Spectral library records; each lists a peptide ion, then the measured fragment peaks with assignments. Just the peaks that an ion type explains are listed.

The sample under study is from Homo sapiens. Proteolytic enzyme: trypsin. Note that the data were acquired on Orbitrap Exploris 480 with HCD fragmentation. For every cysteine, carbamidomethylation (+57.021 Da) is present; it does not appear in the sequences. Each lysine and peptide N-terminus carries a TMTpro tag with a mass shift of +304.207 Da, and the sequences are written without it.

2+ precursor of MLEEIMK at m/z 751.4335
807.422: 100 (b4)
451.319: 82 (y1)
436.254: 69 (b1)
920.505: 67 (b5)
582.359: 52 (y2)
305.214: 49 (whole tag)
678.380: 41 (b3)
695.443: 29 (y3)
1051.547: 28 (b6)
549.338: 28 (b2)
824.484: 26 (y4)
1066.612: 25 (y6)
953.526: 21 (y5)
408.259: 20 (a1)
779.427: 16 (a4)
892.510: 11 (a5)
650.384: 8 (a3)
372.175: 5 (internal LEE)
521.343: 5 (a2)
1023.549: 4 (a6)
Conf.: 0.99

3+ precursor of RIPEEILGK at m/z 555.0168
508.340: 100 (y2)
465.271: 75 (b5^2)
621.424: 67 (y3)
929.536: 60 (b5)
557.371: 51 (b2-NH3)
451.318: 44 (y1)
1127.709: 35 (a7)
305.214: 32 (whole tag)
912.508: 30 (b5-NH3)
521.814: 30 (b6^2)
1155.706: 29 (b7)
1042.622: 28 (b6)
1089.648: 22 (y7)
231.161: 22 (b1^2)
400.750: 20 (b4^2)
578.355: 20 (b7^2)
1212.726: 19 (b8)
783.467: 17 (b4-NH3)
356.145: 17 (internal PEE)
901.540: 16 (a5)
734.508: 16 (y4)
461.313: 14 (b1)
1025.592: 13 (b6-NH3)
800.494: 13 (b4)
1014.624: 11 (a6)
Conf.: 0.99